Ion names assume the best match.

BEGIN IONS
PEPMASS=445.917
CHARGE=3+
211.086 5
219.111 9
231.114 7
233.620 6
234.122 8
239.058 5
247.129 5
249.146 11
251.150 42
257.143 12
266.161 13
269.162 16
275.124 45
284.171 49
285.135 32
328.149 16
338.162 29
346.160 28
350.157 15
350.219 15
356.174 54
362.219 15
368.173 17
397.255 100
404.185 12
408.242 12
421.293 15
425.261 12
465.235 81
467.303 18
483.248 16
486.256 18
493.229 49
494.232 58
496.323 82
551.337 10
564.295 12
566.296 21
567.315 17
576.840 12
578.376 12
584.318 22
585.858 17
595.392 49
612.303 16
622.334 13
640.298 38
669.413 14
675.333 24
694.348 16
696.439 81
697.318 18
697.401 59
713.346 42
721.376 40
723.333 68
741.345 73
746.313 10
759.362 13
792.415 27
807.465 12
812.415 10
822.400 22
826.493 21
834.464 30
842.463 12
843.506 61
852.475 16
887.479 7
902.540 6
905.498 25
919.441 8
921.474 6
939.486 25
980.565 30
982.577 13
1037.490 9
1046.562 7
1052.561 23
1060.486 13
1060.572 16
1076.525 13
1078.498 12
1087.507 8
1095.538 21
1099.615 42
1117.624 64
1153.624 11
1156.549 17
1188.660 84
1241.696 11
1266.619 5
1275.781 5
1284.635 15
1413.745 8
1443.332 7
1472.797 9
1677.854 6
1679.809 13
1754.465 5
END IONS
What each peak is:
b2	219.11
int(HH-CO)	247.13
int(LH)	251.15
y2-H2O	266.16
int(HH)	275.12
y2	284.17
int(HF)	285.14
b3-H2O	338.16
int(AHH)	346.16
int(VLH)	350.22
b3	356.17
y3	397.26
a4	465.24
b4	493.23
y4	496.32
y5	595.39
a5	612.30
b5	640.30
y6	696.44
a6	713.35
b6-H2O	723.33
b6	741.35
b7-H2O	822.40
y7	843.51
b8-H2O	921.47
b8	939.49
y8	980.57
b9	1052.56
y9-H2O	1099.62
y9	1117.62
y10	1188.66
Candidate: FAHHFTVVLHK (confidence 0.99)
Modified residues: none
Molecular formula: C65H94N18O13
Intensity explained: 57%
Bonds covered: 9 of 10
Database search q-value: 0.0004
Source protein: Predicted gene 6871 (Gm6871, L7N248)
Protein positions: 303-313
Protein's organism: Mus musculus
Precursor neutral mass: 1334.729 Da
Termini: one end was not made by the enzyme

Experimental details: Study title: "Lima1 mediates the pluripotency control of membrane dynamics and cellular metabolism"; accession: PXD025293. The sample originates from Mus musculus. The sample: treatment: proximity-dependent biotinylation of Lima1 interactors; extract: anti-biotin antibody enrichment of biotinylated peptides. Peptides were produced with trypsin as the protease. Instrument used: timsTOF Pro. Fragment m/z values are singly charged equivalents where a charge could be assigned, and as recorded otherwise.